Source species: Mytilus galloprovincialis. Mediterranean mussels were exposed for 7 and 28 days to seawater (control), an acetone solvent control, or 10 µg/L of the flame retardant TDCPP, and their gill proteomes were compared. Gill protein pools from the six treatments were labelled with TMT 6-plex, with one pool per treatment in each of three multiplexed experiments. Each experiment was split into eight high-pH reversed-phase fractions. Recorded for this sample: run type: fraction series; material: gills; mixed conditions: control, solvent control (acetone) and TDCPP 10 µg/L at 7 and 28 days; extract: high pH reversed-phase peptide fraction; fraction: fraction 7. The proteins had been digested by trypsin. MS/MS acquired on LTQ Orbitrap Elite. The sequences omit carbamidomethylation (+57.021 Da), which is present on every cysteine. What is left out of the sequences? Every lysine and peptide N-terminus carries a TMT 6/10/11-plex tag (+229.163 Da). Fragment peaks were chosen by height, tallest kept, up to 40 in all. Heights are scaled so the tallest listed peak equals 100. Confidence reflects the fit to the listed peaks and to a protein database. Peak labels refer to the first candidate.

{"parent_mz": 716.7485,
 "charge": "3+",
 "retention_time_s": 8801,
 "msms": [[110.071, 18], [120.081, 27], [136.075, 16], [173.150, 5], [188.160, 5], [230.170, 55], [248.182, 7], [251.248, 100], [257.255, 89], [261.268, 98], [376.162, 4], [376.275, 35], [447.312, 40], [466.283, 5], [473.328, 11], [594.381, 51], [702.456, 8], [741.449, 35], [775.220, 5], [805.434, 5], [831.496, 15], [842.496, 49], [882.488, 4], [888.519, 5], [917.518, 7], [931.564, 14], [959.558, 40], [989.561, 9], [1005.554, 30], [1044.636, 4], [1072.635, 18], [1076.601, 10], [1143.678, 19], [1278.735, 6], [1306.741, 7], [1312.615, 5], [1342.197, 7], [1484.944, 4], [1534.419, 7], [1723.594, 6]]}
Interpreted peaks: 376.275 [y1 +K], 447.312 [y2 +A], 594.381 [y3 +F], 741.449 [y4 +F], 842.496 [y5 +T], 1005.554 [y6 +Y], 1076.601 [y7 +A], 702.456 [b2 +KD], 831.496 [b3 +E], 959.558 [b4 +Q], 1072.635 [b5 +I], 1143.678 [b6 +A], 1306.741 [b7 +Y], 931.564 [a4], 120.081 [imm. F], 136.075 [imm. Y], 230.170 [whole tag]
Putative peptide: KDEQIAYTFFAK
Conf.: 99%
Elemental formula: C93[13C]12H161N18[15N]3O26
Calculated mass: 2147.2235 Da
Precursor mass error: +0.1 ppm
Backbone bonds with an ion: 10 of 11
Protein match: Guanine nucleotide exchange factor VAV (MGAL_10B020369, A0A8B6GFJ4)
Protein positions: 502-513